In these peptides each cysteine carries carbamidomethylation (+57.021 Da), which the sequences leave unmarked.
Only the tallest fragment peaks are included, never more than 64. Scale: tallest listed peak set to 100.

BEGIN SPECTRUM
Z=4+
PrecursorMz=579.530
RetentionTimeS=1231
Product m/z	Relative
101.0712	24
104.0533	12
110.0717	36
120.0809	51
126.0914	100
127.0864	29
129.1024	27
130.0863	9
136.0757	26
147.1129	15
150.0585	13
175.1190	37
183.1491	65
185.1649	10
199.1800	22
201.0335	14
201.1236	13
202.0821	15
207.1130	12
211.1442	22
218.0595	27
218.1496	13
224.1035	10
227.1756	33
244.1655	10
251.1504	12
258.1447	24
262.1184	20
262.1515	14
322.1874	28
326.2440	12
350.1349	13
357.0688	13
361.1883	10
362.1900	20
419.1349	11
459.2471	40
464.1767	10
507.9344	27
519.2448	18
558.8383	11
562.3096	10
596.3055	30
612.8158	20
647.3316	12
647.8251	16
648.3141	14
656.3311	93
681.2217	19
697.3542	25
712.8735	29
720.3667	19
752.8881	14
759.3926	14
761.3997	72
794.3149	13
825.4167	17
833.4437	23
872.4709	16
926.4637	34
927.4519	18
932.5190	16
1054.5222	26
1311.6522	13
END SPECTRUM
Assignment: GCNSFDLPISK[Acetyl]QTQTHHFR
How sure: 99%
Intensity explained: 64%; Backbone bonds with an ion: 14 of 18; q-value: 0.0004; Protein: HTH arsR-type domain-containing protein (SCO1008, Q9EX32); Protein positions: 45-63; Neutral mass: 2314.091 Da
Marked peaks: 101.0712 Q immonium, 110.0717 H immonium, 120.0809 F immonium, 126.0914 K(ac)-NH3 immonium, 175.1190 y1, 183.1491 LP-CO internal, 201.1236 IS internal, 202.0821 NS internal, 211.1442 LP internal, 218.0595 b2, 258.1447 SK[Acetyl] internal, 322.1874 y2, 350.1349 SFD internal, 419.1349 b4, 459.2471 y3, 464.1767 NSFD internal, 507.9344 y12³⁺, 519.2448 y8-NH3²⁺, 596.3055 y4, 612.8158 y9²⁺, 647.3316 y10-H2O²⁺, 656.3311 y10²⁺, 697.3542 y5, 712.8735 y11²⁺, 752.8881 y12-NH3²⁺, 761.3997 y12²⁺, 794.3149 b7, 825.4167 y6, 926.4637 y7, 1054.5222 y8, 1311.6522 y10

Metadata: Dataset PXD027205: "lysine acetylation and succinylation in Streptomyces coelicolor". Species: Streptomyces coelicolor. The study maps lysine acetylation and succinylation in Streptomyces coelicolor and tests how deleting the sirtuin-type deacylases CobB1 and CobB2 changes them. Wild type was profiled for the acetylome, and wild type, ∆SccobB1 and ∆SccobB2 were quantified in three biological replicates after antibody enrichment of acetylated or succinylated peptides. Sample conditions: strain: M145; material: mycelium cells; medium: TSB with 50 mM glucose; time: log phase, 2 days. Proteins were subjected to digestion with trypsin. MS instrument: Q Exactive HF-X | fragmentation: HCD.